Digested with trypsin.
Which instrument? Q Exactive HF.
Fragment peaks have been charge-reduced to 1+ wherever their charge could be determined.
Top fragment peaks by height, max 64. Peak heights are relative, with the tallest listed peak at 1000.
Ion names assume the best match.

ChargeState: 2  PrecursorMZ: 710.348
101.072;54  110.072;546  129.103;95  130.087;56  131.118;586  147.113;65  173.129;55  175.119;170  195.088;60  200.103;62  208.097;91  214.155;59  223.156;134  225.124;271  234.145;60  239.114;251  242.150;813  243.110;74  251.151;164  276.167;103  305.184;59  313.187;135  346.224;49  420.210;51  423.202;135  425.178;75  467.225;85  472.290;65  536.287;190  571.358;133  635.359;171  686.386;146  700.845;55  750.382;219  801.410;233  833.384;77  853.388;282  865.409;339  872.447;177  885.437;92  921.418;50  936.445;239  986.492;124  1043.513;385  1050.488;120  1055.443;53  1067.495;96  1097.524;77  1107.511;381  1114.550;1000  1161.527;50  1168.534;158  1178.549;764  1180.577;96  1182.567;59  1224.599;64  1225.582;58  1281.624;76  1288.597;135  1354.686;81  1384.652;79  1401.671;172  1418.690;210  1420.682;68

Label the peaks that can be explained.
y_1 +R 175.119 | y_2 +T 276.167 | y_3 +M[Oxidation] 423.202 | y_4 +L 536.287 | y_5 +V 635.359 | y_6 +D 750.382 | y_7 +D 865.409 | y_8 +A 936.445 | y_9 +N 1050.488 | y_10 +G 1107.511 | y_11 +A 1178.549 | b_2 +LQ 242.150 | b_3 +A 313.187 | y_4-CH4SO 472.290 | y_5-CH4SO 571.358 | y_6-CH4SO 686.386 | y_7-CH4SO 801.410 | y_8-CH4SO 872.447 | y_9-CH4SO 986.492 | y_10-CH4SO 1043.513 | y_11-CH4SO 1114.550 | y_11-NH3 1161.527 | y_12-H2O 1288.597 | b_2-NH3 225.124 | b_5-NH3 467.225 | a_2 214.155 | AGN internal 243.110 | imm. Q 101.072

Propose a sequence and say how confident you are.
LQAGNADDVLM[Oxidation]TR
Probability correct: 99%

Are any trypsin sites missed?
Zero.

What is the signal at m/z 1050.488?
Assignment for m/z 1050.488: y_9, i.e. the last 9 residues (NADDVLMTR), charge 1+.

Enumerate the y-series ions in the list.
y1, y2, y3, y4, y5, y6, y7, y8, y9, y10 and y11.

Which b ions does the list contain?
b2 and b3.